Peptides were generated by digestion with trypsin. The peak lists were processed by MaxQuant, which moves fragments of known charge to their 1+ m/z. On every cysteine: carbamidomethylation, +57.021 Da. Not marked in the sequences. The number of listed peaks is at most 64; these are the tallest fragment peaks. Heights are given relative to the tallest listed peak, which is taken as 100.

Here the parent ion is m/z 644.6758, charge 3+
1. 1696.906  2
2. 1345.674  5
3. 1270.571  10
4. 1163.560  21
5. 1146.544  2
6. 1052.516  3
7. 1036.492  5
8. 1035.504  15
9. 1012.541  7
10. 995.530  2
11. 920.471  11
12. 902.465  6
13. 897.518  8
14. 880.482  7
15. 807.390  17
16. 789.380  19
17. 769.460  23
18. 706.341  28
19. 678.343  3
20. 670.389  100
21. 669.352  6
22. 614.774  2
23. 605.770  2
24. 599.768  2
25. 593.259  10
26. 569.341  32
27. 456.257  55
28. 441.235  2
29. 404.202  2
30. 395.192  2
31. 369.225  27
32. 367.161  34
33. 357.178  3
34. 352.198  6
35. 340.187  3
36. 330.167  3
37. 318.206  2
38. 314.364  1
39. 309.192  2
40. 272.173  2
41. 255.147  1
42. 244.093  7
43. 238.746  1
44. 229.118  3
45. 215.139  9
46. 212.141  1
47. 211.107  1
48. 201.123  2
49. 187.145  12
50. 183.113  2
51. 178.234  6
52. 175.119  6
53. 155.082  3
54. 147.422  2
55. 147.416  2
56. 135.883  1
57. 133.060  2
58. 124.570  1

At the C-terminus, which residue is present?
R = arginine.

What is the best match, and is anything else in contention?
PGPDPELTLDQVTISPPR [very high]

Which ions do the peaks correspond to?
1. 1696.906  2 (n/a)
2. 1345.674  5 (b13-18)
3. 1270.571  10 (n/a)
4. 1163.560  21 (b11)
5. 1146.544  2 (b11-17)
6. 1052.516  3 (n/a)
7. 1036.492  5 (n/a)
8. 1035.504  15 (b10)
9. 1012.541  7 (y9)
10. 995.530  2 (n/a)
11. 920.471  11 (b9)
12. 902.465  6 (b9-18)
13. 897.518  8 (y8)
14. 880.482  7 (y8-17)
15. 807.390  17 (b8)
16. 789.380  19 (b8-18)
17. 769.460  23 (y7)
18. 706.341  28 (b7)
19. 678.343  3 (a7)
20. 670.389  100 (y6)
21. 669.352  6 (n/a)
22. 614.774  2 (n/a)
23. 605.770  2 (n/a)
24. 599.768  2 (n/a)
25. 593.259  10 (b6)
26. 569.341  32 (y5)
27. 456.257  55 (y4)
28. 441.235  2 (PELT internal)
29. 404.202  2 (n/a)
30. 395.192  2 (n/a)
31. 369.225  27 (y3)
32. 367.161  34 (b4)
33. 357.178  3 (LDQ internal)
34. 352.198  6 (y3-17)
35. 340.187  3 (PEL internal)
36. 330.167  3 (TLD internal)
37. 318.206  2 (n/a)
38. 314.364  1 (n/a)
39. 309.192  2 (n/a)
40. 272.173  2 (y2)
41. 255.147  1 (y2-17)
42. 244.093  7 (DQ internal)
43. 238.746  1 (n/a)
44. 229.118  3 (LD internal)
45. 215.139  9 (LT internal)
46. 212.141  1 (n/a)
47. 211.107  1 (n/a)
48. 201.123  2 (VT internal)
49. 187.145  12 (LT-28 internal)
50. 183.113  2 (VT-18 internal)
51. 178.234  6 (n/a)
52. 175.119  6 (y1)
53. 155.082  3 (b2)
54. 147.422  2 (n/a)
55. 147.416  2 (n/a)
56. 135.883  1 (n/a)
57. 133.060  2 (n/a)
58. 124.570  1 (n/a)

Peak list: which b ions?
b2, b4, b6, b7, b8, b9, b10 and b11.